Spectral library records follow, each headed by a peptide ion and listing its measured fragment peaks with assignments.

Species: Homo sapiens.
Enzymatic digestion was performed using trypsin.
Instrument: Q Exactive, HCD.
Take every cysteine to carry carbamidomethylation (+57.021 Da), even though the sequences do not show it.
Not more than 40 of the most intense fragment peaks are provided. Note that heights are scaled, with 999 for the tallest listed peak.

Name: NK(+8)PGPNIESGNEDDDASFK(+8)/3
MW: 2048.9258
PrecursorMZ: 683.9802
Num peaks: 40
101.071 179
102.055 357 Imm-E
104.053 133
120.081 249 Imm-F
129.102 257
137.105 85
137.116 999 y1-H2O+
155.127 240 y1+
171.076 153
175.090 270
178.053 136
185.127 370
192.122 148
203.085 156
215.139 174
217.106 395
234.133 404 b2-NH3+
239.095 167
242.148 134
251.159 172 b2+
302.195 212 y2+
355.069 227
359.028 500
366.177 246 int(PGPN)
373.154 77
389.228 235 y3+
400.218 159
429.088 202
460.263 209 y4+
479.260 181 int(PGPNI)
575.286 205 y5+
608.301 218 int(PGPNIE)
616.327 310 b6+
690.315 220 y6+
749.343 208
791.427 160
805.346 214 y7+
863.383 496
1105.432 160 y10+
1192.469 179 y11+
ID confidence: 99%